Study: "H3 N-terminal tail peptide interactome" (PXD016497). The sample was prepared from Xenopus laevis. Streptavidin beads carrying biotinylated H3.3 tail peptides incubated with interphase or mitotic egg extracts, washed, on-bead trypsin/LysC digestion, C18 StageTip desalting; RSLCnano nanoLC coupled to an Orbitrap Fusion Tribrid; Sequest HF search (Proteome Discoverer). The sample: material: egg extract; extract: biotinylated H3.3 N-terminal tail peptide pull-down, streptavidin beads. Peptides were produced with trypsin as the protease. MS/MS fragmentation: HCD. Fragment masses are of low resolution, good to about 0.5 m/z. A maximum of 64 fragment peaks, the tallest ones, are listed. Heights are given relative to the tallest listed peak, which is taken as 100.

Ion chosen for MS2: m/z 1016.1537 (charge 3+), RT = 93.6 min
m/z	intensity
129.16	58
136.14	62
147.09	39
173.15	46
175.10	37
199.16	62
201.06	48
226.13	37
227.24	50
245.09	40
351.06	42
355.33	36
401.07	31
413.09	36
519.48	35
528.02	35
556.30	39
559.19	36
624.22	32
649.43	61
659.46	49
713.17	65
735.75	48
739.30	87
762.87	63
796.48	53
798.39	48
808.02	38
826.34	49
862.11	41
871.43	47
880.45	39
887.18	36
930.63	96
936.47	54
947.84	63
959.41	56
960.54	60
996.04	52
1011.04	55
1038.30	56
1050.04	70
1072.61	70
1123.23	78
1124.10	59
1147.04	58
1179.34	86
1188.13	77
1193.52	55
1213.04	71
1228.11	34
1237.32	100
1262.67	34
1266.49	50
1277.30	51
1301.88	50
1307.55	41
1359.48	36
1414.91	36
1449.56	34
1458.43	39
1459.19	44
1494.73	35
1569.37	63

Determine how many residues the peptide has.
Its length is 27 residues.

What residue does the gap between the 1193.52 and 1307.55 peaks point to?
Gap: 114.03 | Match: asparagine (N) | Residue mass: 114.04

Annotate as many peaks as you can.
| m/z | ion |
|---|---|
| 136.14 | Imm-Y |
| 173.15 | a2+ |
| 175.10 | y1+ |
| 201.06 | b2+ |
| 401.07 | y3+ |
| 659.46 | y5+ |
| 713.17 | b13++ |
| 880.45 | y15++ |
| 936.47 | y7+ |
| 959.41 | y17++ |
| 1072.61 | y19++ |
| 1123.23 | y20++ |
| 1193.52 | y10+ |
| 1237.32 | y22++ |
| 1301.88 | y23++ |
| 1307.55 | y11+ |
| 1359.48 | y24++ |

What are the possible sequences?
1. LSEDEVETLLSAHEDANGSINYEELIR, 0.99

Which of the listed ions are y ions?
y1, y3, y5, y7, y10, y11, y15, y17, y19, y20, y22, y23 and y24.

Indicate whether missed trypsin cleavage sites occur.
The peptide contains none.

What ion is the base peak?
The signal at m/z 1237.32 is annotated y22++: the last 22 residues (VETLLSAHEDANGSINYEELIR), charge 2+.